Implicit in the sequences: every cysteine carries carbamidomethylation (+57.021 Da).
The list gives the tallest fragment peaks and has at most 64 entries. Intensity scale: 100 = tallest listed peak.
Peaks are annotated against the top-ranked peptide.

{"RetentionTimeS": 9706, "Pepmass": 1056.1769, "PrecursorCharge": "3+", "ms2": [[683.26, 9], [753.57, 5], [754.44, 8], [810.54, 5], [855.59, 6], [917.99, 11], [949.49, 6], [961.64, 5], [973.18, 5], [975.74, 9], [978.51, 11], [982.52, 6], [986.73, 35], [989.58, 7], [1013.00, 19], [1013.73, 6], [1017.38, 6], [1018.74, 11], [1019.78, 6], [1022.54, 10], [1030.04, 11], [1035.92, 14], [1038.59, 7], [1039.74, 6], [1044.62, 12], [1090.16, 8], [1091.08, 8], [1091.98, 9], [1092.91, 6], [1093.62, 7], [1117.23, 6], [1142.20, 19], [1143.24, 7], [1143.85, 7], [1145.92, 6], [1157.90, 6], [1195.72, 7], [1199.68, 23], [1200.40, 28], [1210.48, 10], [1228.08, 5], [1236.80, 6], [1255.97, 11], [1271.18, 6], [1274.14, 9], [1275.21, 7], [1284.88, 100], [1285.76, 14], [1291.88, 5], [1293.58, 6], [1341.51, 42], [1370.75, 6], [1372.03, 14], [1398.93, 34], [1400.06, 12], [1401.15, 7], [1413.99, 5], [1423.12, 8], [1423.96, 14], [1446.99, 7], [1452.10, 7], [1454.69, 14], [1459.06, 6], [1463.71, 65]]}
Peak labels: 855.59 y7+; 917.99 y15++; 986.73 y16++; 1035.92 y17++; 1142.20 y19++; 1199.68 y20++; 1255.97 y21++; 1284.88 y22++; 1341.51 y23++; 1398.93 y24++; 1018.74 y26+++; 1195.72 b11+; 1091.08 b19++
Sequence: IQEDIGLDVLVHGEFERN[+0.9840]DMVEFFGEK
Reliability: 80%

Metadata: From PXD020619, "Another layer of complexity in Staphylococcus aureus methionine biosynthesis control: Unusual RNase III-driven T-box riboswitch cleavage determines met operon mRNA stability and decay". The sample was sourced from Staphylococcus aureus subsp. aureus str. Newman. The sample: strain: Newman; material: cells; medium: chemically defined medium without methionine; treatment: methionine addition after methionine deprivation; dose: 10 mM methionine; time: 240 min after methionine addition; method: Orbitrap Elite, label-free. The protein sample was treated with trypsin for digestion. Which fragmentation method? CID. MS2 resolution: low (0.5 m/z tolerance).